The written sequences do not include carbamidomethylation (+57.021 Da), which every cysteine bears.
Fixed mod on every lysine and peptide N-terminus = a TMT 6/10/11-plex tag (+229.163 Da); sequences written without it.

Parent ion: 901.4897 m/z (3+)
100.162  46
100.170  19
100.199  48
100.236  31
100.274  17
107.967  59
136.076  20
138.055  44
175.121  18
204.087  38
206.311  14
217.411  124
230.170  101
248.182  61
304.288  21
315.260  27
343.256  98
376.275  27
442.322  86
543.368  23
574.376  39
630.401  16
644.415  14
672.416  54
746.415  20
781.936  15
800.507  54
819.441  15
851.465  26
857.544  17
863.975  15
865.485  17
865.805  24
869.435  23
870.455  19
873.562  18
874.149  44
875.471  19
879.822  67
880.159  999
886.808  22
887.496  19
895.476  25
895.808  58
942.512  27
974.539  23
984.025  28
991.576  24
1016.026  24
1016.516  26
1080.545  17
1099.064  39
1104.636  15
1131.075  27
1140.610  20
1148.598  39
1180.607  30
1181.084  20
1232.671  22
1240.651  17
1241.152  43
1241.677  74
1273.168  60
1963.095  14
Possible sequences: {"LVTEM(ox)GTYATQSALSSSRPTK": "very strong, 99%"}
Elemental formula: C110[13C]8H198N28[15N]2O39S; Mass error: +4.1 ppm; Matched intensity: 61%; Protein: Coatomer subunit beta (Copb1, P23514); Protein positions: 514-534; Protein's organism: Rattus norvegicus
What each peak is: 376.275 is y1 | 574.376 is y3 | 991.576 is y7 | 1104.636 is y8 | 746.415 is y12++ | 781.936 is y13++ | 942.512 is y16++ | 1016.026 is y17++ | 1080.545 is y18++ | 1131.075 is y19++ | 1180.607 is y20++ | 343.256 is b1 | 442.322 is b2 | 543.368 is b3 | 672.416 is b4 | 819.441 is b5 | 974.539 is y7-NH3 | 984.025 is y17-CH4SO++ | 1099.064 is y19-CH4SO++ | 1148.598 is y20-CH4SO++ | 315.260 is a1 | 644.415 is a4 | 880.159 is prec-CH4SO+++ | 895.476 is prec-H2O+++ | 895.808 is prec-NH3+++ | 136.076 is imm(Y) | 230.170 is tag ion

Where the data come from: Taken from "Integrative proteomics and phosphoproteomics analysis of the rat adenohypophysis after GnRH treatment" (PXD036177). Species of origin: Rattus norvegicus. Conditions of this sample: material: adenohypophysis; multiplexed conditions: negative control and GnRH (gonadorelin) treated. Peptides were produced with trypsin as the protease. The peptide ions were fragmented by HCD; the mass spectrometer was Q Exactive HF.